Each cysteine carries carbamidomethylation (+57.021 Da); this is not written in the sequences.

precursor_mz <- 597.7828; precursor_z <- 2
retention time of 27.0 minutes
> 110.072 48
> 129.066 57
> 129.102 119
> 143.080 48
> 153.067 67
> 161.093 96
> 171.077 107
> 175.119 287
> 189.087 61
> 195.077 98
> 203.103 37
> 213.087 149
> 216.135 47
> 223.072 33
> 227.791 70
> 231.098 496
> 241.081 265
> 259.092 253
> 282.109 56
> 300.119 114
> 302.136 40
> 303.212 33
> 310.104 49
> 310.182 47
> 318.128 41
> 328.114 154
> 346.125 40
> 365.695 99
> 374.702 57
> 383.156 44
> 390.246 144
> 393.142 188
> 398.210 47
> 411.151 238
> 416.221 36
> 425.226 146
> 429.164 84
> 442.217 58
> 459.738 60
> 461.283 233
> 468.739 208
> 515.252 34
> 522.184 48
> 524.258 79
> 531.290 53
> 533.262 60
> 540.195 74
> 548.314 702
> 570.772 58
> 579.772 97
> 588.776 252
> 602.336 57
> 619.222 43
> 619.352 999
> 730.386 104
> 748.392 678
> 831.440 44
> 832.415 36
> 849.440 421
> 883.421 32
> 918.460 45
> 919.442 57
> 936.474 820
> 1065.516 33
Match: EESTEASASKR
Confidence: 99%
Modified residues: none | Intensity explained: 79% | Measured neutral mass: 1193.551 Da
Fragment matches: internal ST-CO at 161.093, internal ST-H2O at 171.077, y1 at 175.119, internal ST at 189.087, internal SK at 216.135, a2 at 231.098, b2-H2O at 241.081, b2 at 259.092, internal TEA at 302.136, y2 at 303.212, y6++ at 310.182, a3 at 318.128, b3-H2O at 328.114, b3 at 346.125, y7-H2O++ at 365.695, y7++ at 374.702, y3 at 390.246, y8-H2O++ at 416.221, y8++ at 425.226, b4-H2O at 429.164, y9-H2O++ at 459.738, y4 at 461.283, y9++ at 468.739, y10-H2O++ at 524.258, y5-NH3 at 531.290, y10++ at 533.262, y5 at 548.314, precursor-H2O++ at 588.776, y6 at 619.352, y7-H2O at 730.386, y7 at 748.392, y8-H2O at 831.440, y8-NH3 at 832.415, y8 at 849.440, y9-H2O at 918.460, y9-NH3 at 919.442, y9 at 936.474, y10 at 1065.516

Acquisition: This sample is of Mus musculus origin. For digestion, trypsin was used. Spectra were acquired by HCD fragmentation; the instrument was Orbitrap Exploris 480.